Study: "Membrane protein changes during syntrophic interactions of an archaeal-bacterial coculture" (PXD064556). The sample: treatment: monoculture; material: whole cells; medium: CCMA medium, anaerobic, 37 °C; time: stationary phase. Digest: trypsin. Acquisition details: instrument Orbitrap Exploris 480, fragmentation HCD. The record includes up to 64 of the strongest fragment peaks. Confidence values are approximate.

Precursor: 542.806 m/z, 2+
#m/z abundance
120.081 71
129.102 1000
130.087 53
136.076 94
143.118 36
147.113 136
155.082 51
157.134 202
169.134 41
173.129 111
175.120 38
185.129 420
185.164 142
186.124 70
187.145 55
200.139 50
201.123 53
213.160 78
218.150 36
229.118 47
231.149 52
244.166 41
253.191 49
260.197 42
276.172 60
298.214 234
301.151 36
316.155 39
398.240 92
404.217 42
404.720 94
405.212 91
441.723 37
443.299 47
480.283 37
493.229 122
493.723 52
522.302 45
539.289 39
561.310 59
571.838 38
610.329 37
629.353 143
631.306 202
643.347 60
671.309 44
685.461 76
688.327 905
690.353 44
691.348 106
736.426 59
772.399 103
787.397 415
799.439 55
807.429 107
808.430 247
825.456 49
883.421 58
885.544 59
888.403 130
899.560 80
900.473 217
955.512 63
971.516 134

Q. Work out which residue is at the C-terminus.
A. Residue: lysine (K).

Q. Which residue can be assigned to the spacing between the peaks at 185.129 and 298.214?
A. With a residue mass of 113.084, leucine or isoleucine (L/I) matches the gap of 113.085.

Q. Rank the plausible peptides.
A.
1. IALVGPENSGK (0.99)

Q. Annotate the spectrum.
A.
ion	m/z
y1-H2O	129.102
y7	688.327
b2	185.129
y8	787.397
b3	298.214
y9	900.473
a2	157.134
y6	631.306
int. LV-CO	185.164
y1	147.113
y10	971.516
y4	405.212
int. LV	213.160
y2-H2O	186.124
y1-NH3	130.087
int. GP	155.082
y6^2	316.155